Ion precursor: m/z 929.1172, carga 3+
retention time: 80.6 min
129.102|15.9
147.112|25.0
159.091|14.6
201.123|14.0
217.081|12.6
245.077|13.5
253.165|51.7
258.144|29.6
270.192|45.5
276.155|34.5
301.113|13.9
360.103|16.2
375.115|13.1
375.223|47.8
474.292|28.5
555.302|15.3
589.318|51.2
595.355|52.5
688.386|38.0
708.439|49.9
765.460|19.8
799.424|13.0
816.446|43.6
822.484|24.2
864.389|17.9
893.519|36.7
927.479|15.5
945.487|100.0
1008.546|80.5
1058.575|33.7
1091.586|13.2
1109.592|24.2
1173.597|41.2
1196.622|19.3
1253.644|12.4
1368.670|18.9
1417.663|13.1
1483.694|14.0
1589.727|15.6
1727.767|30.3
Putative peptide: LRPVEIGGADTSGDDEDIEQVDVVEK
Est. probability: 0.99
PTMs: none
Chemical formula: C116H189N31O48
Calculated mass: 2784.3301 Da
Error: -0.1 ppm
Bond coverage: 22 of 25
Source protein: Uncharacterized protein (AXG93_399s1250, A0A176WL04)
Position in protein: 1362-1387
Cleavage: one end was not made by the enzyme
Order not fixed by the main ion series: L1-R2, P3-E5
Fragment assignments:
- y8+, 945.49
- b10+, 1008.55
- b5+, 595.36
- b2-NH3+, 253.17
- y5+, 589.32
- b6+, 708.44
- y3+, 375.22
- b2+, 270.19
- y7+, 816.45
- y10+, 1173.60
- y6+, 688.39
- b9+, 893.52
- y2+, 276.16
- y9+, 1058.58
- b17+, 1727.77
- y2-H2O+, 258.14
- y4+, 474.29
- y1+, 147.11
- b8+, 822.48
- b11+, 1109.59
- b7+, 765.46
- b12+, 1196.62
- b14+, 1368.67
- b17++, 864.39
- int(DDE), 360.10
- y1-H2O+, 129.10
- y14+, 1589.73
- y8-H2O+, 927.48
- b11++, 555.30
- b15+, 1483.69
- int(GGAD), 301.11
- int(DE), 245.08
- b11-H2O+, 1091.59
- int(SGDD), 375.12
- y12+, 1417.66
- y7-NH3+, 799.42
- int(DT), 217.08
- b13+, 1253.64

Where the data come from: The biological material was derived from Marchantia polymorpha. Proteolytic enzyme: trypsin. Instrument = Orbitrap Exploris 480; fragmentation = HCD.